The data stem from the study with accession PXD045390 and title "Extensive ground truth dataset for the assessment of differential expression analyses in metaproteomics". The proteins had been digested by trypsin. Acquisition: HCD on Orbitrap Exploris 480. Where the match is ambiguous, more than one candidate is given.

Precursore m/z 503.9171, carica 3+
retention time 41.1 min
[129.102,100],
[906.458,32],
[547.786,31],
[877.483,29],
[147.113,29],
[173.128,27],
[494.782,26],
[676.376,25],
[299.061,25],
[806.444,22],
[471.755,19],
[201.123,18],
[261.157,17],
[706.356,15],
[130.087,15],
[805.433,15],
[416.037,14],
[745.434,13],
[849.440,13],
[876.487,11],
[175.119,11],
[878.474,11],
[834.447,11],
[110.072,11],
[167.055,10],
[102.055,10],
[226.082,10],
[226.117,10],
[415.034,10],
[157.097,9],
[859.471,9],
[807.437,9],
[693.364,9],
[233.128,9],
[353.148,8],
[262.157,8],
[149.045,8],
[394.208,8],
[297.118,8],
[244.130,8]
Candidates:
* ENATPYKGNSVAMK [very likely, 90%]
Mods: none
Molecular formula: C64H104N18O22S
Monoisotopic mass: 1508.7293 Da
Precursor error: +0.1 ppm
Explained intensity: 33%
Cleavages seen: 4 of 13
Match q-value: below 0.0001
Residues the ladder does not order: E1-T4, P5-Y6, G8-M13
Matched peaks:
a1	102.055
y1-H2O	129.102
y1-NH3	130.087
y1	147.113
b2-H2O	226.082
b3-H2O	297.118
y10(2+)	547.786
y7	706.356
y8	834.447